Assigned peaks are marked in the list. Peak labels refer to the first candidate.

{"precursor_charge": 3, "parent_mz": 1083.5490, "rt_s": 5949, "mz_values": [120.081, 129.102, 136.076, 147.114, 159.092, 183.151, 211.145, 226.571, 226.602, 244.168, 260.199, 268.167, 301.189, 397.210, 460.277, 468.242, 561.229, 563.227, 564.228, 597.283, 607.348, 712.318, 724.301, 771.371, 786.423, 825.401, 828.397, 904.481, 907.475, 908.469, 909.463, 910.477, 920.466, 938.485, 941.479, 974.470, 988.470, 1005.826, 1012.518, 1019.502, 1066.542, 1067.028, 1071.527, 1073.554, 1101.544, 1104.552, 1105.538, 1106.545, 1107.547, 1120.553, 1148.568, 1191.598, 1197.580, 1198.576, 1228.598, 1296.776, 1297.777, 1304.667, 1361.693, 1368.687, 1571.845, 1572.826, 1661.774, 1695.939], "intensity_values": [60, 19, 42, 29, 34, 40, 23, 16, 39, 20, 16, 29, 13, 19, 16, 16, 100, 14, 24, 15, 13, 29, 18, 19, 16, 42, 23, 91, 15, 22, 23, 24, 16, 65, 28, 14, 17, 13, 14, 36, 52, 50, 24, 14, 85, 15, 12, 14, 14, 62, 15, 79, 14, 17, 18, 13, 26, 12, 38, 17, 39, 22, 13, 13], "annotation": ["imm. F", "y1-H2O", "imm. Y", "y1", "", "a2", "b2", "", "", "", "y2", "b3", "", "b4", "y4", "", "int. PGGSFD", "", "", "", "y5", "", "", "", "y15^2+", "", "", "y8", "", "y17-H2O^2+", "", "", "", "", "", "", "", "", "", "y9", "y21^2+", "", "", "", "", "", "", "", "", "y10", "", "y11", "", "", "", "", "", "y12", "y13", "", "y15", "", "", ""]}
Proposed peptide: PLGESEDLLYPGGSFDPLGLATDPEAFAELK (confidence 0.98)
PTMs: none
Formula: C148H222N32O50
Calculated monoisotopic mass: 3247.5813 Da
Precursor mass error: +13.5 ppm
Bond coverage: 15 of 30
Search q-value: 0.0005
Taxon: Arabidopsis thaliana
Observed mass: 3247.625 Da
Stretches of unproven order: P1-L2, S5-Y10, P11-D16, P17-L18, P24-A26, A28-E29

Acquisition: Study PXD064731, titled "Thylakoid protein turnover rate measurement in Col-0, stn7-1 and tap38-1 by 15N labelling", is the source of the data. Sample from Arabidopsis thaliana. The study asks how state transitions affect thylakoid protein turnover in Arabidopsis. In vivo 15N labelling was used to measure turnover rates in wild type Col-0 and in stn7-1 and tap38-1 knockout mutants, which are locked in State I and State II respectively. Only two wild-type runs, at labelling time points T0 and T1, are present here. Experimental condition: strain: Col-0; genotype: wild type; treatment: 15N metabolic labelling. The protein sample was treated with trypsin for digestion. The peptide ions were fragmented by HCD; the mass spectrometer was Orbitrap Exploris 240.